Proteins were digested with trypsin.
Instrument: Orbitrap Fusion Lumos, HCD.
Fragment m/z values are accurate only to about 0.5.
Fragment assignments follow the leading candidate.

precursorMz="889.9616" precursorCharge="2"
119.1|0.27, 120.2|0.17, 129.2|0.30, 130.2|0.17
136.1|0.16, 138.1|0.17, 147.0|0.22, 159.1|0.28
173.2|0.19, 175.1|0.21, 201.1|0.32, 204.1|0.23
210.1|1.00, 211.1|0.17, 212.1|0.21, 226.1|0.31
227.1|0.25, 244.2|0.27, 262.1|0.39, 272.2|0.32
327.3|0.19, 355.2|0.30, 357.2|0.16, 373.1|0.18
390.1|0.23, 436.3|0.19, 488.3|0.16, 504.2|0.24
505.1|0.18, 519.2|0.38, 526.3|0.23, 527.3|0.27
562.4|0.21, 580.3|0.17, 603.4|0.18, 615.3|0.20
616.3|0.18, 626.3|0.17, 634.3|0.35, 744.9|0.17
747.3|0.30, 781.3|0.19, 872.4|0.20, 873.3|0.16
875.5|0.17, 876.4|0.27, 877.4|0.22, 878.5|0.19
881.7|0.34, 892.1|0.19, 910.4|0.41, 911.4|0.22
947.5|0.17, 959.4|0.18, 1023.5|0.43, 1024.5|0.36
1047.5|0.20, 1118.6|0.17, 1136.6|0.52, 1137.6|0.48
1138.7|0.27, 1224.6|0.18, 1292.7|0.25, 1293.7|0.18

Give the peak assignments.
147.0 (y1 +K), 262.1 (y2 +D), 519.2 (y4 +KE), 634.3 (y5 +D), 747.3 (y6 +L), 910.4 (y7 +Y), 1023.5 (y8 +L), 1136.6 (y9 +L), 1292.7 (y11 +GV), 201.1 (b2 +EA), 272.2 (b3 +A), 373.1 (b4 +T), 129.2 (y1-18), 1118.6 (y9-18), 355.2 (b4-18), 527.3 (b6-17), 626.3 (b7-17), 173.2 (a2), 615.3 (a7), 244.2 (a3 or y2-18), 136.1 (immonium Y), 911.4 (y7 isotope), 1293.7 (y11 isotope)

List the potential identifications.
EAATNGVLLYLDKEDK (confidence 99%)

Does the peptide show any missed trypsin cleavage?
The number of missed sites is 1: after K13.

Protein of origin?
Cerebellin-4 (CBLN4, Q9NTU7), residues 159 to 174.